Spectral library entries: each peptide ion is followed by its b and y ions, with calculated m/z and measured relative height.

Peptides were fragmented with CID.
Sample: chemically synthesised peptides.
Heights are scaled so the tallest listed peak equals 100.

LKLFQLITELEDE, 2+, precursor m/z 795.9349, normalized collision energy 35
263.087 6 y2
392.130 5 y3
428.786 5 b7^2+
502.339 5 b4
505.214 11 y4
543.832 1 b9^2+
630.397 12 b5
634.257 8 y5
722.408 47 b12^2+
735.304 73 y6
743.481 20 b6
848.388 18 y7
856.565 100 b7
957.613 20 b8
961.472 19 y8
1086.656 27 b9
1089.531 10 y9
1199.740 32 b10
1236.599 9 y10
1328.782 35 b11
1349.683 8 y11
1443.809 1 b12

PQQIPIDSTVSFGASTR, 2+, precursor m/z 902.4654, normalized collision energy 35
276.167 1 y2
354.177 17 b3
363.199 1 y3
434.236 1 y4
463.241 1 y9^2+
467.261 24 b4
491.257 3 y5
564.270 1 y11^2+
564.314 1 b5
638.326 2 y6
669.338 2 y13^2+
677.398 2 b6
725.358 8 y7
789.910 1 y15^2+
792.425 10 b7
824.426 3 y8
853.939 1 y16^2+
879.457 1 b8
925.474 2 y9
980.505 1 b9
1012.506 17 y10
1079.573 3 b10
1127.533 7 y11
1166.605 1 b11
1240.617 2 y12
1313.674 1 b12
1337.670 100 y13
1370.695 1 b13
1441.732 1 b14
1450.754 6 y14
1528.764 1 b15
1578.812 5 y15
1629.812 1 b16

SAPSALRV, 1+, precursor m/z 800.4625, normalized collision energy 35
256.129 6 b3
274.187 4 y2
343.161 3 b4
387.271 4 y3
414.198 7 b5
458.309 8 y4
527.282 13 b6
545.341 2 y5
642.393 30 y6
683.383 100 b7
713.430 5 y7

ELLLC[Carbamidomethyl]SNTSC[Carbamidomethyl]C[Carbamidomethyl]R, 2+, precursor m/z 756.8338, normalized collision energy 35
243.134 9 b2
335.150 9 y2
356.218 19 b3
399.155 1 y6^2+
469.302 15 b4
495.180 21 y3
522.686 10 y8^2+
579.228 26 y9^2+
582.212 36 y4
629.333 12 b5
635.771 40 y10^2+
683.260 23 y5
692.312 5 y11^2+
716.365 5 b6
797.303 21 y6
830.408 4 b7
884.335 70 y7
931.455 8 b8
1018.487 4 b9
1044.366 100 y8
1157.450 32 y9
1178.518 2 b10
1270.534 5 y10
1338.549 3 b11
1383.618 1 y11

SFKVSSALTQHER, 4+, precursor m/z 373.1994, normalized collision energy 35
152.584 1 y2^2+
175.119 10 y1
182.105 1 b3^2+
190.431 1 y4^3+
221.114 3 y3^2+
224.114 1 y5^3+
231.639 2 b4^2+
235.108 13 b2
261.808 10 y6^3+
275.155 10 b5^2+
285.143 7 y4^2+
285.487 7 y7^3+
304.162 5 y2
314.498 12 y8^3+
318.671 4 b6^2+
335.667 37 y5^2+
343.509 9 y9^3+
354.190 10 b7^2+
363.203 6 b3
376.532 1 y10^3+
392.209 57 y6^2+
396.212 2 b11^3+
419.230 100 y11^3+
427.728 48 y7^2+
439.226 3 b12^3+
441.220 23 y3
461.256 3 b9^2+
462.271 21 b4
468.253 39 y12^3+
471.244 42 y8^2+
514.760 11 y9^2+
525.285 2 b10^2+
549.303 5 b5
564.294 7 y10^2+
569.279 4 y4
628.341 1 y11^2+
636.335 6 b6
670.327 3 y5
701.875 1 y12^2+
707.372 4 b7
783.411 1 y6
820.456 1 b8
854.448 1 y7
941.480 1 y8

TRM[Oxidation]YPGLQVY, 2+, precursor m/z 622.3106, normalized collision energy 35
182.081 1 y1
258.156 1 b2
281.150 5 y2
333.157 1 b5^2+
405.191 1 b3
409.208 2 y3
418.210 1 b7^2+
482.239 18 b8^2+
531.774 100 b9^2+
568.255 11 b4
571.787 1 y9^2+
579.314 1 y5
665.308 1 b5
676.366 10 y6
722.329 1 b6
835.413 8 b7
839.430 1 y7
963.472 13 b8
986.465 1 y8
1062.540 2 b9
1142.566 1 y9

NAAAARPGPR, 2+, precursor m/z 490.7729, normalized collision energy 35
175.119 20 y1
186.087 20 b2
257.124 18 b3
272.172 5 y2
278.154 4 b6^2+
291.677 4 y5^2+
327.196 9 y6^2+
328.162 11 b4
329.193 4 y3
398.233 13 y8^2+
399.199 11 b5
426.246 100 y4
433.751 20 y9^2+
555.300 47 b6
582.347 7 y5
652.353 6 b7
653.384 9 y6
709.374 3 b8
724.421 8 y7
795.458 6 y8
806.427 13 b9
866.495 2 y9